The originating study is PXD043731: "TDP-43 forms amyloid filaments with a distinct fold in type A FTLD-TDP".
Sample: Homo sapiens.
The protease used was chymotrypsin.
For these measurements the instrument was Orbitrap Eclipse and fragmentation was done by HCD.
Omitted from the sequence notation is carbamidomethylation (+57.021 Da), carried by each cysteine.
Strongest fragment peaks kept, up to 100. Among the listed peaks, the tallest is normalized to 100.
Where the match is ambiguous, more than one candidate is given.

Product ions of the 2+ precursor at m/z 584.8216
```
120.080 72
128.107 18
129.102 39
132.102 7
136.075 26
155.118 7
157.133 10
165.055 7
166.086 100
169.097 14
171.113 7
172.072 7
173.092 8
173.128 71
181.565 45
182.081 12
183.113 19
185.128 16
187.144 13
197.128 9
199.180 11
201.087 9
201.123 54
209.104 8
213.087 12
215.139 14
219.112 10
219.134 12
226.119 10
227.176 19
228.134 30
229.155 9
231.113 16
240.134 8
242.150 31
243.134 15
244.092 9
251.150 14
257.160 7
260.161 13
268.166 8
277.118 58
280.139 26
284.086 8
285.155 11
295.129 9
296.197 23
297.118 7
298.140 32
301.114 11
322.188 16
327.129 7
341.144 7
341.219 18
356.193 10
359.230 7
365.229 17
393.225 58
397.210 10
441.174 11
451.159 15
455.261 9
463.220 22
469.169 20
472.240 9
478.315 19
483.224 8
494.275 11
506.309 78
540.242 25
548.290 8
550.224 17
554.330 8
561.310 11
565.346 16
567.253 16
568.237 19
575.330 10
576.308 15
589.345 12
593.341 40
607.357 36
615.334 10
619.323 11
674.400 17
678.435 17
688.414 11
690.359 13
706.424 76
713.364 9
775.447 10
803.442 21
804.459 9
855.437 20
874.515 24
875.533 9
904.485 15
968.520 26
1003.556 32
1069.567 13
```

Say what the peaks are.
166.09 y1, 295.13 y2, 463.22 y4, 576.31 y5, 713.36 y6, 855.44 y8, 968.52 y9, 1069.57 y10, 201.12 b2, 593.34 b6, 706.42 b7, 874.52 b9, 1003.56 b10, 277.12 y2-H2O, 183.11 b2-H2O, 296.20 b3-H2O, 575.33 b6-H2O, 688.41 b7-H2O, 173.13 a2, 565.35 a6, 678.44 a7, 280.14 internal AAH, 298.14 internal PAE, 322.19 internal AHL, 393.23 internal LAAH, 120.08 immonium F

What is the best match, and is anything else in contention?
VTLAAHLPAEF - 0.99

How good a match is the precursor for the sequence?
We calculate m/z 584.8217, so the error is -0.1 ppm.

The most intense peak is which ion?
m/z 166.086 is y1: the last residue (F), charge 1+.

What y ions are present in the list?
y1, y2, y4, y5, y6, y8, y9 and y10.

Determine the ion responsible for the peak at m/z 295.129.
m/z 295.129 is identified as y2, representing the last 2 residues (EF), charge 1+.